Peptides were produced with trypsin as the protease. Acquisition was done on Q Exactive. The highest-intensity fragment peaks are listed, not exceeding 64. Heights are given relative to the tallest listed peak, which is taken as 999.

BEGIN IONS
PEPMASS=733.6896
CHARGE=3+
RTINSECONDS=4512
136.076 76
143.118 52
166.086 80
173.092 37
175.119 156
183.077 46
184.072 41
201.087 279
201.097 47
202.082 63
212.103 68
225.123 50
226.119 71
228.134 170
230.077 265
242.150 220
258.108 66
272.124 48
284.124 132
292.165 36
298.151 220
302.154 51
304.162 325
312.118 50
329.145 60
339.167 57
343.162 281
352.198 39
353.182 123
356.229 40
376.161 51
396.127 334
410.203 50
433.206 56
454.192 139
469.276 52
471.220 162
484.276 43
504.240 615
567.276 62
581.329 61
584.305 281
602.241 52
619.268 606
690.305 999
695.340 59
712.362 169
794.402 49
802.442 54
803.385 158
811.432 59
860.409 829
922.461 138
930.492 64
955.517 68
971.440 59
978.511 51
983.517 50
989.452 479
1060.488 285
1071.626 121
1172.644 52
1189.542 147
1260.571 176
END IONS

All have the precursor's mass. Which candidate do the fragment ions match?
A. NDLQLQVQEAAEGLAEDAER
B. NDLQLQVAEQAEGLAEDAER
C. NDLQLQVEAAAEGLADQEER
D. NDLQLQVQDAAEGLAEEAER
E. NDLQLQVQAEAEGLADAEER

E

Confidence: firm, 99%
Fragment annotation:
175.119,y1
304.162,y2
433.206,y3
504.240,y4
619.268,y5
690.305,y6
803.385,y7
860.409,y8
989.452,y9
1060.488,y10
1189.542,y11
1260.571,y12
230.077,b2
343.162,b3
471.220,b4
584.305,b5
712.362,b6
811.432,b7
602.241,y5-NH3
971.440,y9-H2O
454.192,b4-NH3
567.276,b5-NH3
695.340,b6-NH3
794.402,b7-NH3
922.461,b8-NH3
202.082,a2
173.092,internal AE-CO
183.077,internal AE-H2O
201.087,internal AE
228.134,internal QV
242.150,internal LQ
258.108,internal AEG
272.124,internal AEA
329.145,internal QAE
469.276,internal QLQV